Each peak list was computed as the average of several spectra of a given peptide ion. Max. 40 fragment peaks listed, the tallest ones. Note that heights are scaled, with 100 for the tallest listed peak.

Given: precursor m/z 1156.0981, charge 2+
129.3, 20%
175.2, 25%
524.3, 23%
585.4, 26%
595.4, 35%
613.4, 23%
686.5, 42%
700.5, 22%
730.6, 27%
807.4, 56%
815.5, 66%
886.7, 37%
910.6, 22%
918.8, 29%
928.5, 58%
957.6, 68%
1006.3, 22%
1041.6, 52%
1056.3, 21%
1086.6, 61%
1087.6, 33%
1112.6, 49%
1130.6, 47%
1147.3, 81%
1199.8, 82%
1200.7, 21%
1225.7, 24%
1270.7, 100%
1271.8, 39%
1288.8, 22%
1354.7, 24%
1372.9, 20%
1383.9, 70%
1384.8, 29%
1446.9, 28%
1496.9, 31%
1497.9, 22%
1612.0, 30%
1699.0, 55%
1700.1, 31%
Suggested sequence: SLTSSHSDLLALEAAEGNNILR
Posterior probability: 99%
Not ruled out: none
Modified residues: none; Molecular formula: C97H163N29O36; Backbone bonds with an ion: 13 of 21
Annotation: 175.2 y1; 585.4 a6; 595.4 b6-H2O; 613.4 b6; 686.5 y6; 700.5 b7; 815.5 b8 or y7; 886.7 y8; 910.6 b9-H2O; 918.8 y17(2+); 928.5 b9; 957.6 y9; 1041.6 b10; 1056.3 y20(2+); 1086.6 y10; 1087.6 y10 iso1; 1112.6 b11; 1147.3 p-H2O(2+); 1199.8 y11; 1200.7 y11 iso1; 1225.7 b12; 1270.7 y12; 1271.8 y12 iso1; 1354.7 b13; 1383.9 y13; 1384.8 y13 iso1; 1496.9 y14; 1497.9 y14 iso1; 1612.0 y15; 1699.0 y16; 1700.1 y16 iso1

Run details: Organism of origin: Zea mays. Fragmentation type: HCD. Fragment m/z values are accurate only to about 0.5.